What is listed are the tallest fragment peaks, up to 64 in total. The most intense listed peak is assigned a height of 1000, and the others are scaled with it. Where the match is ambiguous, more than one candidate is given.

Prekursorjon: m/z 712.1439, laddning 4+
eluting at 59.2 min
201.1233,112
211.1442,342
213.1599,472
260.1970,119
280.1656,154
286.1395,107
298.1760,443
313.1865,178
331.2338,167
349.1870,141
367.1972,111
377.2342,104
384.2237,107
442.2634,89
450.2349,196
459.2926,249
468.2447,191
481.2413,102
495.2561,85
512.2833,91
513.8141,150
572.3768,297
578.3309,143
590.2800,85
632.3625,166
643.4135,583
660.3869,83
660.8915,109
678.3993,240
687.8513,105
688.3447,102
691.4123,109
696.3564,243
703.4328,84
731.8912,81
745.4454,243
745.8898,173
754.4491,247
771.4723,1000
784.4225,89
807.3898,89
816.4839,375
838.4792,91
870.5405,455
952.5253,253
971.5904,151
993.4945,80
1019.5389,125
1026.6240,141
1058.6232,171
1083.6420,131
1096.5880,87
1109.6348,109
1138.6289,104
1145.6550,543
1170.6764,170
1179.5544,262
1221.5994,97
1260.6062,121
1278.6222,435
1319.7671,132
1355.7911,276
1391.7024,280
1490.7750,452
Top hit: VLN(+0.98)GLKETYN(+0.98)SLGVPISSTVQAIQAIK (60%)
Precursor neutral mass: 2844.546 Da
Peak annotations: 201.1233 = internal SL, 211.1442 = internal PI, 213.1599 = b2, 260.1970 = y2, 280.1656 = internal PIS-18, 286.1395 = internal LN(+0.98)G, 298.1760 = internal PIS, 313.1865 = internal QAI, 331.2338 = y3, 367.1972 = b4-18, 384.2237 = internal AIQA, 442.2634 = y4-17, 459.2926 = y4, 572.3768 = y5, 643.4135 = y6, 678.3993 = y13^2, 696.3564 = b13^2, 745.8898 = b14^2, 754.4491 = y7-17, 771.4723 = y7, 870.5405 = y8, 971.5904 = y9, 1019.5389 = b9, 1058.6232 = y10, 1145.6550 = y11, 1221.5994 = b11, 1355.7911 = y13, 1391.7024 = b13, 1490.7750 = b14

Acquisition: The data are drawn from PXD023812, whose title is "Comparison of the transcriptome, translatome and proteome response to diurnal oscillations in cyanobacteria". Organism of origin: Synechocystis sp. PCC 6803 substr. GT-I. Recorded for this sample: strain: PCC 6803 substrain GT-I; material: cells; medium: BG-11; setting: turbidostat photobioreactor, artificial day-night light regime, 7% CO2. Proteins were digested with trypsin. Mass spectrometer Q Exactive HF, fragmentation HCD.